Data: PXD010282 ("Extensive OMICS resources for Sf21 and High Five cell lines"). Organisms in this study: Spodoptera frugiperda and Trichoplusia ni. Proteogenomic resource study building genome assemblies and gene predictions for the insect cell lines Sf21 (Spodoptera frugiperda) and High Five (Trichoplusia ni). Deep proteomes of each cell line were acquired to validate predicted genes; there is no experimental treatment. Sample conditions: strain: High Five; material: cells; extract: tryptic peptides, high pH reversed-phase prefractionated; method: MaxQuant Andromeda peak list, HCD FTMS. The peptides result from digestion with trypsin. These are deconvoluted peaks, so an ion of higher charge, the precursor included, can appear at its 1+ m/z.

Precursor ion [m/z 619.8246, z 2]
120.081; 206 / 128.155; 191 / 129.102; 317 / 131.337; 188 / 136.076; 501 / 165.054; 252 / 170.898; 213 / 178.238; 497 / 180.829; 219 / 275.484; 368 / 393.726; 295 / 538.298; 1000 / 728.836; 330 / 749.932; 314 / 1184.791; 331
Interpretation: KYVFPDDQVK (prob. 60%)
Precursor neutral mass: 1237.635 Da
Fragment matches:
120.081; 206 "Imm-F" / 128.155; 191 "none" / 129.102; 317 "y1-H2O" / 131.337; 188 "none" / 136.076; 501 "Imm-Y" / 165.054; 252 "none" / 170.898; 213 "none" / 178.238; 497 "none" / 180.829; 219 "none" / 275.484; 368 "none" / 393.726; 295 "none" / 538.298; 1000 "b4" / 728.836; 330 "none" / 749.932; 314 "none" / 1184.791; 331 "none"